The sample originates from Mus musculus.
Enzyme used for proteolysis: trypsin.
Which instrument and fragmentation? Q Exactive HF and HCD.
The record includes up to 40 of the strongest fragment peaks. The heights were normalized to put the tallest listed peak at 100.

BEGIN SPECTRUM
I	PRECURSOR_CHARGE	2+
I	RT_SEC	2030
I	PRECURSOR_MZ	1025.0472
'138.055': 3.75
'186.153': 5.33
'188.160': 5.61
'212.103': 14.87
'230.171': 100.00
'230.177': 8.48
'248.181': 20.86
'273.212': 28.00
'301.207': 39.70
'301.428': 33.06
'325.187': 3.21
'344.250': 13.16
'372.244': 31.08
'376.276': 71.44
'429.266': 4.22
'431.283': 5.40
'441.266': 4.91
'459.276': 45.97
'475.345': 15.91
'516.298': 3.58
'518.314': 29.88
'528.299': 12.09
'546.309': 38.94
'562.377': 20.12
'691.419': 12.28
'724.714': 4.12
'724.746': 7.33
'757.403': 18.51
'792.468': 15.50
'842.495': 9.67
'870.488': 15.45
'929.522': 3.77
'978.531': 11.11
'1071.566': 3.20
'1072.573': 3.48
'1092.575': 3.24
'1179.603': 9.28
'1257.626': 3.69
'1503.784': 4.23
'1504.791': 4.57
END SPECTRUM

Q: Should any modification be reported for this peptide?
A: Yes. Modification(s): a TMT 6/10/11-plex tag on the N-terminus and a TMT 6/10/11-plex tag on K16.

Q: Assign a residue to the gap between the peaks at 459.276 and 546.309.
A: A difference of 87.033 is observed; it matches serine (S), residue mass 87.032.

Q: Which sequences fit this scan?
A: (tmt)-AASSPNLSNGETESVK(tmt) (secure)

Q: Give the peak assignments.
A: y1 376.276, y2 475.345, y3 562.377, y4 691.419, y5 792.468, y7 978.531, y8 1092.575, y9 1179.603, y12 1503.784, b1 301.207, b2 372.244, b3 459.276, b4 546.309, b6 757.403, b7 870.488, b9 1071.566, b11 1257.626, b3-H2O 441.266, b4-H2O 528.299, a1 273.212, a2 344.250, a3 431.283, a4 518.314, a7 842.495, int. PN 212.103, int. PNL 325.187, tag ion 230.171, b9 13C 1072.573, y12 13C 1504.791

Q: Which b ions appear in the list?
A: b1, b2, b3, b4, b6, b7, b9 and b11.

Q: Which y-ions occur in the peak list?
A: y1, y2, y3, y4, y5, y7, y8, y9 and y12.

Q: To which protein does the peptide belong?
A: Mitogen-activated protein kinase kinase kinase kinase 4 (Map4k4, P97820), residues 792 to 807 (shared; other genes: 1).